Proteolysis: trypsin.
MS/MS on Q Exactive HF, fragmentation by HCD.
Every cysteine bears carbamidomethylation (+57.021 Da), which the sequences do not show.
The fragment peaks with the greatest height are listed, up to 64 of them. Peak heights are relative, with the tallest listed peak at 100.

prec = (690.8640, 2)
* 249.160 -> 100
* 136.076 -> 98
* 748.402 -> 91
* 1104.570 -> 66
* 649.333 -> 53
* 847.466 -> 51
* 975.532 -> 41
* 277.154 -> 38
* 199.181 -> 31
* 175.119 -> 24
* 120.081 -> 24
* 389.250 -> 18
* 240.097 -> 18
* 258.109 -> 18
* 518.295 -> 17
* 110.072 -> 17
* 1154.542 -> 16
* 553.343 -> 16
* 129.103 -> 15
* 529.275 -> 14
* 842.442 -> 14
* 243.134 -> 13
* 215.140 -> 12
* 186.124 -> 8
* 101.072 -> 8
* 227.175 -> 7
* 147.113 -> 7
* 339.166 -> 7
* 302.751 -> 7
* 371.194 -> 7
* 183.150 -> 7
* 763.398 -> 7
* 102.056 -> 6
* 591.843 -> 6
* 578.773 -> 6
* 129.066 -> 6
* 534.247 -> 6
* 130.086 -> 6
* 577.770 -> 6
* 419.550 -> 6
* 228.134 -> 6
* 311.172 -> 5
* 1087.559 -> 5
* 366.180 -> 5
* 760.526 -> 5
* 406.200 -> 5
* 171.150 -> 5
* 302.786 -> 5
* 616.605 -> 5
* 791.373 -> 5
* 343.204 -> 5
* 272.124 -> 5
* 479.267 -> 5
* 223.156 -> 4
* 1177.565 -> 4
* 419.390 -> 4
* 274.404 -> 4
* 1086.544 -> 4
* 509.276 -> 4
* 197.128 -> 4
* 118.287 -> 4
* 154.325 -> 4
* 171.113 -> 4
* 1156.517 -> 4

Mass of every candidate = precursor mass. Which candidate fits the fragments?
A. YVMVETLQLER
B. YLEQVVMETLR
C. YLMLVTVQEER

B (YLEQVVMETLR). b and y ions matched: 1 for A, 10 for B and 3 for C.

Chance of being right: 99%
Labelled peaks: 101.07 (imm Q), 102.06 (imm E), 136.08 (imm Y), 175.12 (y1), 197.13 (internal TL-18), 215.14 (internal TL), 228.13 (internal QV), 240.10 (internal EQ-18), 243.13 (internal LE), 249.16 (a2), 258.11 (internal EQ), 277.15 (b2), 371.19 (internal LEQ), 389.25 (y3), 406.20 (b3), 479.27 (y8-18^2+), 518.30 (y4), 649.33 (y5), 748.40 (y6), 847.47 (y7), 975.53 (y8), 1104.57 (y9)